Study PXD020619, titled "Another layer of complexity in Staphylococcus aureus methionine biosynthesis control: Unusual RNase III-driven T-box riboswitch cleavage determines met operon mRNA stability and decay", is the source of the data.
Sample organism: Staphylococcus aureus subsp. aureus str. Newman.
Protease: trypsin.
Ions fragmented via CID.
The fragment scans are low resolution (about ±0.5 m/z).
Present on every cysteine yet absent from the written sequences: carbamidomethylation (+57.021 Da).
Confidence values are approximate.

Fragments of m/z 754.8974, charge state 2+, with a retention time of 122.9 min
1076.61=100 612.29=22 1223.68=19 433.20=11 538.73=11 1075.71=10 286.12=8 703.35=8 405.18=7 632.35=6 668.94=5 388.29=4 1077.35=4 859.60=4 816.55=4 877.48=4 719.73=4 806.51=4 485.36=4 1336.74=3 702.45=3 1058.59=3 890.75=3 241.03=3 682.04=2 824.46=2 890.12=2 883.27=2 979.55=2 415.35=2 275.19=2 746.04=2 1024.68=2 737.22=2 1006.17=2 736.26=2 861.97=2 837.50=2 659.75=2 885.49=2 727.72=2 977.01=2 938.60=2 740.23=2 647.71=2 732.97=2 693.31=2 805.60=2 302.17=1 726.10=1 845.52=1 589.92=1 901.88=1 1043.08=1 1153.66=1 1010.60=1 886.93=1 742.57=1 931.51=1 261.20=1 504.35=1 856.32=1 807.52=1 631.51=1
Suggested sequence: TALFPYIAFENSK(+8)
Probability: 99%
Alternatives: nothing close
Molecular formula: C66[13C]6H105N13[15N]2O20; Monoisotopic mass: 1507.7802 Da; Precursor error: +0.0 ppm; Intensity explained: 72%; Bonds covered: 9 of 12; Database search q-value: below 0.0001; From protein: Uncharacterized protein (NWMN_2491, A0A0H3KAK6); Residues: 2-14; Order not shown by the fragments: T1-A2, N11-K13
Explained peaks: b3 at 286.12; a4 at 405.18; b4-H2O at 415.35; b4 at 433.20; y4 at 485.36; y9 2+ at 538.73; y10 2+ at 612.29; y5 at 632.35; y11 2+ at 668.94; y6 at 703.35; prec-H2O 2+ at 746.04; b7 at 806.51; b7 M+1 at 807.52; y7 at 816.55; b8-H2O at 859.60; b8 at 877.48; y8 at 979.55; b9 at 1024.68; y9-H2O at 1058.59; y9 at 1076.61; b10 at 1153.66; y10 at 1223.68